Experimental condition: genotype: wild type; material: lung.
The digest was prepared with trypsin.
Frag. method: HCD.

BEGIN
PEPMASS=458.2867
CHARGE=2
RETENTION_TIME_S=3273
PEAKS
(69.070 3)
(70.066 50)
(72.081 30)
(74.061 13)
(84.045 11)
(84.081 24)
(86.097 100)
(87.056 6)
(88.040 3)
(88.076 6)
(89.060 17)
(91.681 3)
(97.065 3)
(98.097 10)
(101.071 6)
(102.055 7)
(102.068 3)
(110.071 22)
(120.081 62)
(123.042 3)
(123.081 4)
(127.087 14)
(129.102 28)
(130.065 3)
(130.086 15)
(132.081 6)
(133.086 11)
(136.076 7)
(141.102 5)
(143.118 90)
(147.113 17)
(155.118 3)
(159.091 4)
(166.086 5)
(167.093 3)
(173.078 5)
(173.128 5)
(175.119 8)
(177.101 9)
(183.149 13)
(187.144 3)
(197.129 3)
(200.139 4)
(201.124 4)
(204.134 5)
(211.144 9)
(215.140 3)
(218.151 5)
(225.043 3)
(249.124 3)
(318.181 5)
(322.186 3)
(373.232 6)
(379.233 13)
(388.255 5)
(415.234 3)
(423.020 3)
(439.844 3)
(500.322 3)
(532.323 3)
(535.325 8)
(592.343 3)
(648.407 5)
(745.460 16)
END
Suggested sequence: (+57.02)-LPLFGLAK - 75% / another sequence or form - 25%
Peak annotations:
immonium P	70.066
immonium K-17	84.081
immonium L/I	86.097
immonium F	120.081
y1-18	129.102
y1-17	130.086
a1	143.118
y1	147.113
PL-28 internal	183.149
y2-18	200.139
y2-17	201.124
PL internal	211.144
y2	218.151
LFG internal	318.181
y7(2+)	373.232
y4	388.255
PLFG internal	415.234
y5	535.325
y6	648.407
y7	745.460